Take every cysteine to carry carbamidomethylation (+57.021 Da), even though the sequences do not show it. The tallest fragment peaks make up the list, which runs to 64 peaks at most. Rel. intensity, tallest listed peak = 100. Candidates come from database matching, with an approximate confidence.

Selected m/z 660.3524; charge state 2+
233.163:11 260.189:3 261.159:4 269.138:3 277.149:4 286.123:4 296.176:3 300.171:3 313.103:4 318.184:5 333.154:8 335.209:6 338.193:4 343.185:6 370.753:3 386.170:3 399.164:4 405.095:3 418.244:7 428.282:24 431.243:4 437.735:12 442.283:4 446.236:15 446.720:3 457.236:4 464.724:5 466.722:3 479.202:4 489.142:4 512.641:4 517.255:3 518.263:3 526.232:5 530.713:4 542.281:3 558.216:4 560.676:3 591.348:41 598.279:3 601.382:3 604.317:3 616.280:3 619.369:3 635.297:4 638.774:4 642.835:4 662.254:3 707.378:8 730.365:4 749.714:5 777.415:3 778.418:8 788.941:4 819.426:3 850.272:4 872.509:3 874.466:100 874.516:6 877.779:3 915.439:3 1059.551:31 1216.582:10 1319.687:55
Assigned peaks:
428.282  y4
591.348  y5 +Y
777.415  y7 +AD
874.466  y8 +P
437.735  y8^2
1059.551  y10 +GQ
261.159  b2 +LF
318.184  b3 +G
446.236  b4 +Q
300.171  b3-H2O
233.163  a2
418.244  a4
333.154  internal-FGQ
Assignment: LFGQPADYPAIK [secure]
Calculated mass: 1318.6921 Da | Share of listed intensity explained: 51% | Backbone bonds with an ion: 6 of 11 | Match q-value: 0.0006 | Taxon: Caulobacter vibrioides | Measured neutral mass: 1318.690 Da | Specificity: one end was not made by the enzyme | Order not fixed by the main ion series: L1-F2, A6-D7, P9-K12

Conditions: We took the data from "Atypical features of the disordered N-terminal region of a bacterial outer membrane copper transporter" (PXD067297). Sample organism: Caulobacter vibrioides NA1000. Sample conditions: strain: NA1000; medium: PYE. Digested with trypsin. The mass spectrometer used for acquisition was timsTOF Pro.